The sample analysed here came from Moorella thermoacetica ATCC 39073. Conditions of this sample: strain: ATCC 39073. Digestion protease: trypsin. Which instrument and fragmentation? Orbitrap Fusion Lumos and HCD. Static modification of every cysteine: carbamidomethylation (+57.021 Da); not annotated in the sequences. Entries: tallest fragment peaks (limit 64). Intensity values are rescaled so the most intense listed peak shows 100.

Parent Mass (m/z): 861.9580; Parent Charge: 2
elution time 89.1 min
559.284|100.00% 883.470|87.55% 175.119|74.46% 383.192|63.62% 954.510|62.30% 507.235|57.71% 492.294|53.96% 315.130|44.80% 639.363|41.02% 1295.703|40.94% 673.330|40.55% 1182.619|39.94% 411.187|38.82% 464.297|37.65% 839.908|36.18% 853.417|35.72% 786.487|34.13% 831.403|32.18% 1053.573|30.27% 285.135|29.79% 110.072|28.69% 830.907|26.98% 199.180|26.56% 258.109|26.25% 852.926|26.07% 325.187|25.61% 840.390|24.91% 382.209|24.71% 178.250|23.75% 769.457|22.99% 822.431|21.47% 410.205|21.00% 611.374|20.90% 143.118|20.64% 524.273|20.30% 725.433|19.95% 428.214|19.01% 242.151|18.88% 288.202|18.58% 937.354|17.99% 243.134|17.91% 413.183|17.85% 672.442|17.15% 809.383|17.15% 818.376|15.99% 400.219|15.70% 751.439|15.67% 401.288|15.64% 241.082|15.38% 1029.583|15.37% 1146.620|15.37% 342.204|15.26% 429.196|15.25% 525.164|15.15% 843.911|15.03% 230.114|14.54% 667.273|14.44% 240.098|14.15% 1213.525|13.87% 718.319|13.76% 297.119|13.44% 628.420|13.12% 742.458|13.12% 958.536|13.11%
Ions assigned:
ion	m/z
a2	230.114
b2-18	240.098
b2-17	241.082
b2	258.109
b3-18	297.119
b3	315.130
int PIN	325.187
int IEV	342.204
a4	400.219
b4-18	410.205
b4-17	411.187
int PWE	413.183
b4	428.214
b5-17	524.273
y4	559.284
y5	673.330
b8-18	822.431
y7	883.470
y8	954.510
y9	1053.573
b11-18	1146.620
y10	1182.619
y11	1295.703
First choice: QEGIIEVAPINPWEK [very strong, 99%]
Chemical formula: C79H123N19O24
Precursor error: +1.5 ppm
Source protein: RNA binding S1 (Moth_0352, Q2RLK3)
Protein positions: 176-190
Stretches of unproven order: Q1-E2, P9-I10, P12-K15